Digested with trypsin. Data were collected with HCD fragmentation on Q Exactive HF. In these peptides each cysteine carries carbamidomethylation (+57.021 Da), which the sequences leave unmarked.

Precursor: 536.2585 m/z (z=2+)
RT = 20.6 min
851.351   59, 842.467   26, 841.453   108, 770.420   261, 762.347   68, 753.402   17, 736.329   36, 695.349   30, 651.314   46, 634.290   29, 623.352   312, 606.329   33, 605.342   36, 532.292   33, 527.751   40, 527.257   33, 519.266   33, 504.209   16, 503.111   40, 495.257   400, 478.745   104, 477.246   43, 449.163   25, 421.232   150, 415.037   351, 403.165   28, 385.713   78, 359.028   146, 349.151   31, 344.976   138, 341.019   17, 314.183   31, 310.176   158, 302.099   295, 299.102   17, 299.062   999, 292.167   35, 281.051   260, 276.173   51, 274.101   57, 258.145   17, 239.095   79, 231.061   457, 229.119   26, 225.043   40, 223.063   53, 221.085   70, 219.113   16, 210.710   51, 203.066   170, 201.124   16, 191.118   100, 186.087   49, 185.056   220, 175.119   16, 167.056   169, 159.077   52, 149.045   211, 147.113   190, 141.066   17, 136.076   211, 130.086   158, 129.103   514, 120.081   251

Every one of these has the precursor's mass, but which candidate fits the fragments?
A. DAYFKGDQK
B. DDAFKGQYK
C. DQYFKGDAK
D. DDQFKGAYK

Choose B, DDAFKGQYK. Matches among the b and y ions: 2 for A, 14 for B, 2 for C and 8 for D.

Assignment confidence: 99%
Fragment matches: {"immonium F": 120.081, "y1-H2O": 129.103, "y1-NH3": 130.086, "immonium Y": 136.076, "y1": 147.113, "GQ internal": 186.087, "AF-CO internal": 191.118, "a2": 203.066, "AF internal": 219.113, "b2": 231.061, "a3": 274.101, "FK internal": 276.173, "y2-H2O": 292.167, "b3": 302.099, "y2": 310.176, "KGQ internal": 314.183, "GQY internal": 349.151, "y6++": 385.713, "y7++": 421.232, "b4": 449.163, "y4-H2O": 477.246, "y8++": 478.745, "y4": 495.257, "precursor-H2O++": 527.257, "precursor-NH3++": 527.751, "y5-NH3": 606.329, "y5": 623.352, "b6": 634.290, "b7": 762.347, "y6": 770.420, "y7": 841.453}